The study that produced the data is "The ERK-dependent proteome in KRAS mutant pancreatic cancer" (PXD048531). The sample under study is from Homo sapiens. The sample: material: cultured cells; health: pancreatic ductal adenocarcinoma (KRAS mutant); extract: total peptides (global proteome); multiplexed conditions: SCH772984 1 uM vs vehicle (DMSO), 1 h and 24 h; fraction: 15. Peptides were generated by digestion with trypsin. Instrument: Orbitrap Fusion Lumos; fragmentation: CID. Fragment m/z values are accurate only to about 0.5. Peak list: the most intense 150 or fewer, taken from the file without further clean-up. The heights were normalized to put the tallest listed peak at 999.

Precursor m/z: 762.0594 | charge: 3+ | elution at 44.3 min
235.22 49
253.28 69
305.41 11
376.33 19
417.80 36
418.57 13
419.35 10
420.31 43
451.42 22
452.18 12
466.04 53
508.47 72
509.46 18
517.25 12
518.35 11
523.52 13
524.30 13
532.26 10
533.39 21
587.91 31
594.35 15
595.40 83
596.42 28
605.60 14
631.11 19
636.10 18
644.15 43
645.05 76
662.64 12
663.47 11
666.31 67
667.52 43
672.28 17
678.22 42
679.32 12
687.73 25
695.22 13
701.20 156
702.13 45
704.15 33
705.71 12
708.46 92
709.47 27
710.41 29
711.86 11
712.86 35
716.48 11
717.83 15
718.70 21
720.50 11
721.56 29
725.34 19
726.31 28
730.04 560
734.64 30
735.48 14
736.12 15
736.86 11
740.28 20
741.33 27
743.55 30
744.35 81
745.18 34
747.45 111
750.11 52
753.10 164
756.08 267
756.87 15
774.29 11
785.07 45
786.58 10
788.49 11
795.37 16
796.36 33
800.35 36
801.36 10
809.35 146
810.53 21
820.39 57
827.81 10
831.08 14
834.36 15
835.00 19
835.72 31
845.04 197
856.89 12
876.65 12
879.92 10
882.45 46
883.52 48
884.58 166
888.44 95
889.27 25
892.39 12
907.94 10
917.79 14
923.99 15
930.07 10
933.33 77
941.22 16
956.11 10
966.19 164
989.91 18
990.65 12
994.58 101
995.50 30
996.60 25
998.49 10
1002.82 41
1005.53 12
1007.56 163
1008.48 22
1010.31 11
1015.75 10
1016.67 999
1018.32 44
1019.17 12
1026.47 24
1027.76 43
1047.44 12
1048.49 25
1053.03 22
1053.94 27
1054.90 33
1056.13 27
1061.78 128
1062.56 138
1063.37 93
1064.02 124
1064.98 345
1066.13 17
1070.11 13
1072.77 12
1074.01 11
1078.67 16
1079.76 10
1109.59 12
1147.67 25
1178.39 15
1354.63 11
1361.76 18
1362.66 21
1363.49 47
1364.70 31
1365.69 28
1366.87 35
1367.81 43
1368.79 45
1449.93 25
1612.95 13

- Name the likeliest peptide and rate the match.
    (+304.21)-DLPSGRPGTTGPAGAQYTPH (99%)

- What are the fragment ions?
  [(253.28, "y2"), (420.31, "b1"), (533.39, "b2"), (644.15, "b10++"), (820.39, "b15++"), (884.58, "b16++"), (966.19, "b17++"), (1007.56, "b18-H2O++"), (1016.67, "b18++"), (1027.76, "b7"), (1064.98, "b19++")]

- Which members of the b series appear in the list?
  b1, b2, b7, b10, b15, b16, b17, b18 and b19.